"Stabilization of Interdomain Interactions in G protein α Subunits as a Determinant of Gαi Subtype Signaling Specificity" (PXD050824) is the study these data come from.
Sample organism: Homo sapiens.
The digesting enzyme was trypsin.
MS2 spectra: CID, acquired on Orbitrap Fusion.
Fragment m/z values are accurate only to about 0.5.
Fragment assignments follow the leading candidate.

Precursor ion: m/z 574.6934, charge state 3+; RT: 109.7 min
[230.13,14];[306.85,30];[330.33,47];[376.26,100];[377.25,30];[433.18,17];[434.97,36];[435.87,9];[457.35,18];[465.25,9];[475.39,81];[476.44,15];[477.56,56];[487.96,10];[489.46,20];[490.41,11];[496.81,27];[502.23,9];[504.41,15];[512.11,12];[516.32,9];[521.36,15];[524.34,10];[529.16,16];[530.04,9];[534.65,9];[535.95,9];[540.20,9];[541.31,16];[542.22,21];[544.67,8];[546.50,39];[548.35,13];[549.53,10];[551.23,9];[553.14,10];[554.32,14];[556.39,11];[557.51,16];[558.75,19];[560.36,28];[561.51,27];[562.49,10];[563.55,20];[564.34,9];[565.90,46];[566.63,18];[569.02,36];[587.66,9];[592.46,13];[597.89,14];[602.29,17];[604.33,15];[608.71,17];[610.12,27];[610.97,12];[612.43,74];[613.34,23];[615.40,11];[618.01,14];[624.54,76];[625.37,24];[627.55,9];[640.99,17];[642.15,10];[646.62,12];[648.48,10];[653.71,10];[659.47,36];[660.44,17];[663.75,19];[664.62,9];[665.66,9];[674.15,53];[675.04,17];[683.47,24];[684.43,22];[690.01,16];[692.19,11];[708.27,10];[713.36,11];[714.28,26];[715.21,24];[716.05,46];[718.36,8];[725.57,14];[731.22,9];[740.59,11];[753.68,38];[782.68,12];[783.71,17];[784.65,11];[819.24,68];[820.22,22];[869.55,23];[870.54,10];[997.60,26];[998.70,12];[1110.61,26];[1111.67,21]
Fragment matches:
ion	m/z
y1 +K[+229.1629]	376.26
y2 +V	475.39
y3 +H	612.43
y3^2	306.85
y4 +L	725.57
y10^2	690.01
b2 +[+229.1629]-NI	457.35
b4 +LI	683.47
b5 +G	740.59
b6 +E	869.55
b7 +Q	997.60
b8 +L	1110.61
b9^2 +H	624.54
b10^2 +V	674.15
prec-H2O^3	569.02
y1 iso1	377.25
y2 iso1	476.44
y3 iso1	613.34
b6 iso1	870.54
b7 iso1	998.70
b8 iso1	1111.67
Best hit: [+229.1629]-NILIGEQLHVK[+229.1629]
Conf.: firm, 99%
Modifications: a TMT 6/10/11-plex tag on the N-terminus and a TMT 6/10/11-plex tag on K11; Chemical formula: C73[13C]8H138N18[15N]2O20; Intensity explained: 34%; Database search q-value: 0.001; Protein: Inactive tyrosine-protein kinase transmembrane receptor ROR1 (ROR1, Q01973); Species: Homo sapiens; Stretches of unproven order: none